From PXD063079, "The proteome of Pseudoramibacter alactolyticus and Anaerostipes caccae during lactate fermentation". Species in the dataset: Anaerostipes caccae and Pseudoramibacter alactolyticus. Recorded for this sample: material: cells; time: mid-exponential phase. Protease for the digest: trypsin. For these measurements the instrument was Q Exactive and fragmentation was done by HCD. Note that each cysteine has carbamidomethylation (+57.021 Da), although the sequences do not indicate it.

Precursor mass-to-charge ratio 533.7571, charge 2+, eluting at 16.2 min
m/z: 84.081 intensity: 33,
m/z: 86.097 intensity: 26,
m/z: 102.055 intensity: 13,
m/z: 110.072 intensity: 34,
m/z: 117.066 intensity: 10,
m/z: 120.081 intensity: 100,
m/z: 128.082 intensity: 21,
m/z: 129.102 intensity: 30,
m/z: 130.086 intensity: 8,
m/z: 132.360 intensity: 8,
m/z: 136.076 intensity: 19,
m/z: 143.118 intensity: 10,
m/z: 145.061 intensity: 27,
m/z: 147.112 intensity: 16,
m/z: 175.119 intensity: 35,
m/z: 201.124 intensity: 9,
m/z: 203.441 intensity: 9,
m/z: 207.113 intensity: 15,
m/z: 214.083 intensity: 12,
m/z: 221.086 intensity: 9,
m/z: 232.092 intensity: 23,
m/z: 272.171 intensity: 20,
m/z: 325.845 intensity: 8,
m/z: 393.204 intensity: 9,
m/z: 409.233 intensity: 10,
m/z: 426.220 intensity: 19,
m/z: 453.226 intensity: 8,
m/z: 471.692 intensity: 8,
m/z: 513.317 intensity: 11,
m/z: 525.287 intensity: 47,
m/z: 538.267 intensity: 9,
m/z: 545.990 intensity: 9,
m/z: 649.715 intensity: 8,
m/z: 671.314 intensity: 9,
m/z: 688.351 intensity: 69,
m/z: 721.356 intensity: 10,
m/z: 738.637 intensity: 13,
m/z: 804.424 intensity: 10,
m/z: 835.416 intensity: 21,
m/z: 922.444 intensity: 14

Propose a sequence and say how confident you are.
SGSFYVNHR (prob. 99%)

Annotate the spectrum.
[(175.119, "y1 +R"), (426.220, "y3 +NH"), (525.287, "y4 +V"), (688.351, "y5 +Y"), (835.416, "y6 +F"), (922.444, "y7 +S"), (145.061, "b2 +SG"), (232.092, "b3 +S"), (214.083, "b3-H2O"), (117.066, "a2"), (110.072, "imm H"), (120.081, "imm F"), (136.076, "imm Y")]

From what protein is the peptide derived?
Small ribosomal subunit protein uS2 (rpsB, E6MFE3, Pseudoramibacter alactolyticus), residues 104 to 112.

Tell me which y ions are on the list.
y1, y3, y4, y5, y6 and y7.

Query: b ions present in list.
b2 and b3.

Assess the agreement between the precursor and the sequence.
Calc. m/z 533.7569, error +0.4 ppm.